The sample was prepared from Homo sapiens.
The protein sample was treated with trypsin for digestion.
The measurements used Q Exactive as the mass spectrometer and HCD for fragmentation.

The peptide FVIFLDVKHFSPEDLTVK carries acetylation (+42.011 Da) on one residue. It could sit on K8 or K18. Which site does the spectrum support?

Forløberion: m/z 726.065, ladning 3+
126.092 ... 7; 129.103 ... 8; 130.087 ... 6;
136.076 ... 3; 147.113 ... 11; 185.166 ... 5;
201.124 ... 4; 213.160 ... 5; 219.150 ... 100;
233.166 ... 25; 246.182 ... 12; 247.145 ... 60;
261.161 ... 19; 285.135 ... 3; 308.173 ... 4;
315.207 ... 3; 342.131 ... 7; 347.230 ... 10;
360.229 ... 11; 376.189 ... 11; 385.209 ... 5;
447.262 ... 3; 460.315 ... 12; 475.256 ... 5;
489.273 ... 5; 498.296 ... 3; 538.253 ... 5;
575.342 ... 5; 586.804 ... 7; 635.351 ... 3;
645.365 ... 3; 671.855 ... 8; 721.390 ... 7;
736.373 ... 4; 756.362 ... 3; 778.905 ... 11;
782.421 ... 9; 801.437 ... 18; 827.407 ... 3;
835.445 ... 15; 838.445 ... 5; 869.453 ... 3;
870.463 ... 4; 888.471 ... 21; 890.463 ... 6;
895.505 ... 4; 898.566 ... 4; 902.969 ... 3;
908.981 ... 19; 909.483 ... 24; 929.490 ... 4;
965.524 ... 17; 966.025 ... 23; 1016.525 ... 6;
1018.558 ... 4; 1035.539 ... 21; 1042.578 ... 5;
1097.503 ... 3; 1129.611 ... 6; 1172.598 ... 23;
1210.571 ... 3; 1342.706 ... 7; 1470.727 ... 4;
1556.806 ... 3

For y8 at 888.471, y9 at 1035.539 and y10 at 1172.598, K8 gives a match and placement on K18 gives none. K8 is the site: FVIFLDVK(ac)HFSPEDLTVK.

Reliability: probable
Fragment ions:
a2: 219.150
b2: 247.145
int. IF-CO: 233.166
y15++ M+1: 909.483
y16++ M+1: 966.025
y10: 1172.598
y8: 888.471
y9: 1035.539
y15++: 908.981
int. IF: 261.161
y7: 801.437
y16++: 965.524
y14++: 835.445
y4: 460.315
y2: 246.182
y13++: 778.905
int. FLD: 376.189
b3: 360.229
y1: 147.113
y3: 347.230
y11++: 671.855
y1-H2O: 129.103
y11: 1342.706
int. PED: 342.131
y10++: 586.804
Imm-K(ac)-NH3: 126.092
y12++: 721.390
y1-NH3: 130.087
int. DVK(ac): 385.209
int. IFLD: 489.273
int. VI-CO: 185.166
y5: 575.342
int. FLDV: 475.256
int. VI: 213.160
int. TV: 201.124
int. K(ac)H: 308.173
y8-H2O: 870.463
int. HF: 285.135
y13: 1556.806
int. LDVK(ac): 498.296